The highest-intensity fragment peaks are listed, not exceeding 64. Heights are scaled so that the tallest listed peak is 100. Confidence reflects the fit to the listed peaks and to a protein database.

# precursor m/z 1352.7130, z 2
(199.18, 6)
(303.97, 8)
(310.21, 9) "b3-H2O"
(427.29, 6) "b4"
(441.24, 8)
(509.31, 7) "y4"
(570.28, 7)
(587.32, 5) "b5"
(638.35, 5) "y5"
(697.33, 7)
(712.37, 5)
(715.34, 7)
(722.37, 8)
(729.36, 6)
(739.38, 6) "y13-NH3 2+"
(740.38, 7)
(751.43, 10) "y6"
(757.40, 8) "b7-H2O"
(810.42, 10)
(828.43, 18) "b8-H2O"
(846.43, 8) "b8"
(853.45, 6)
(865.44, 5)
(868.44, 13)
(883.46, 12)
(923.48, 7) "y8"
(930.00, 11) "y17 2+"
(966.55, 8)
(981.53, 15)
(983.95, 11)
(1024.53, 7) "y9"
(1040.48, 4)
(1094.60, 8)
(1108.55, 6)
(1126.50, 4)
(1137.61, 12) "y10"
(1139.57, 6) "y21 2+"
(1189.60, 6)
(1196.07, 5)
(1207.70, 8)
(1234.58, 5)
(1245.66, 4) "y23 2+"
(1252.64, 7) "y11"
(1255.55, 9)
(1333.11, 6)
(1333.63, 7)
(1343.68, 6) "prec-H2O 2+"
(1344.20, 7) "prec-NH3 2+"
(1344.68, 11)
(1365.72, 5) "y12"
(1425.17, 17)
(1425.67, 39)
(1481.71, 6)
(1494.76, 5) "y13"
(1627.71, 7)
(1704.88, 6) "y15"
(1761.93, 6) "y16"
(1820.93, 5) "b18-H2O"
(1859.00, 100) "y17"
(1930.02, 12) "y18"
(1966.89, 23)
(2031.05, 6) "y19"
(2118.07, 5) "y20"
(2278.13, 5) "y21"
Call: LTLVC[Carbamidomethyl]STAPGPLELDLTGDLESFKK
Match probability: 99%
Modifications: carbamidomethylation on C5 | Chemical formula: C120H198N28O40S | Calculated monoisotopic mass: 2703.4041 Da | Species: Bos taurus | Neutral mass: 2703.411 Da | Order not shown by the fragments: L1-T2, L3-V4, P11-L12, G18-D19, S22-K25

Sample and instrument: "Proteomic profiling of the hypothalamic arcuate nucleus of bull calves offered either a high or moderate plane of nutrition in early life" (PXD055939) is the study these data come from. The sample derives from Bos taurus. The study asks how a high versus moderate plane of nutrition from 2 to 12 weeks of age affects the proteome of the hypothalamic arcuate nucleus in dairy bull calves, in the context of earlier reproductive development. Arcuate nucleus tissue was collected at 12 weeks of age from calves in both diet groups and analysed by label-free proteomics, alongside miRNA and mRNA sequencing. Sample conditions: material: hypothalamic arcuate nucleus. Protein digestion was performed with trypsin. The fragmentation method was HCD, and the measurements were made on Q Exactive HF.